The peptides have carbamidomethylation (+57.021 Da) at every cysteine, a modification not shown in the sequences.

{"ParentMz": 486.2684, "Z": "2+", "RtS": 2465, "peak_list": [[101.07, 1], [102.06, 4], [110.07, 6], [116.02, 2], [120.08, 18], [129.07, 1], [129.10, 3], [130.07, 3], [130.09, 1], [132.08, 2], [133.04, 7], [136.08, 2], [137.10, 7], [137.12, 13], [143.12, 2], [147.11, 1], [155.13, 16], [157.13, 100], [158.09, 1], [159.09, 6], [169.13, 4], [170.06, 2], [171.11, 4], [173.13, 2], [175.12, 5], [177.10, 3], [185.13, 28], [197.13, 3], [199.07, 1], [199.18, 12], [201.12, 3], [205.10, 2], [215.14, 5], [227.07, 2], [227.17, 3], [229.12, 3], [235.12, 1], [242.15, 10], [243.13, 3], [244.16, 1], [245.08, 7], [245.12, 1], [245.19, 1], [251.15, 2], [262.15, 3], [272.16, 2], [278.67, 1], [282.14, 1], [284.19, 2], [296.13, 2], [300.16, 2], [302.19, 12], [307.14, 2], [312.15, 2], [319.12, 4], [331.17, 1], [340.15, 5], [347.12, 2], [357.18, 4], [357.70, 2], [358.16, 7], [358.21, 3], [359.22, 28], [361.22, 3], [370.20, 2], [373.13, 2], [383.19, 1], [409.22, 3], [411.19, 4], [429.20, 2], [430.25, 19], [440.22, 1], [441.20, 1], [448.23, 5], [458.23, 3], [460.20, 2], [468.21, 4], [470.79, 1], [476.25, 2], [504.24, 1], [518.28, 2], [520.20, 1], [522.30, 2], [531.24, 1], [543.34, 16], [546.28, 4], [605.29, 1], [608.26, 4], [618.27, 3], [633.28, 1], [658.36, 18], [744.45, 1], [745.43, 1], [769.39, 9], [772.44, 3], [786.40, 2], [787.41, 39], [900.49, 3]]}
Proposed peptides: {"ALEDLAGFK[Label:13C(6)15N(2)]": 0.50, "AIEDLAGFK[Label:13C(6)15N(2)]": 0.50}
Observed mass: 970.522 Da
Annotated peaks, assuming the first: internal AG-CO at 101.07 | imm. E at 102.06 | imm. F at 120.08 | internal AG at 129.07 | y1-H2O+ at 137.12 | y1+ at 155.13 | a2+ at 157.13 | internal GF-CO at 177.10 | b2+ at 185.13 | internal DL-CO at 201.12 | internal GF at 205.10 | internal LE-CO at 215.14 | internal ED-H2O at 227.07 | internal DL at 229.12 | internal LAG at 242.15 | internal LE at 243.13 | internal ED at 245.08 | y2-H2O+ at 284.19 | internal DLA at 300.16 | y2+ at 302.19 | internal LED-H2O at 340.15 | internal DLAG at 357.18 | internal LED at 358.16 | y3+ at 359.22 | b4-H2O+ at 411.19 | b4+ at 429.20 | y4+ at 430.25 | y5+ at 543.34 | y6+ at 658.36 | y7-H2O+ at 769.39 | y7+ at 787.41 | y8+ at 900.49

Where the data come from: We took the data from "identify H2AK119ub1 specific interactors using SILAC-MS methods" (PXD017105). The analysed material came from Homo sapiens. Conditions of this sample: strain: HEK293T; material: nuclear extract pull-down; extract: mononucleosome pull-down, in-gel digest; bait: H2AK119ub1 mononucleosome and unmodified H2A mononucleosome mixed. Digested with trypsin. Instrument: Q Exactive, HCD.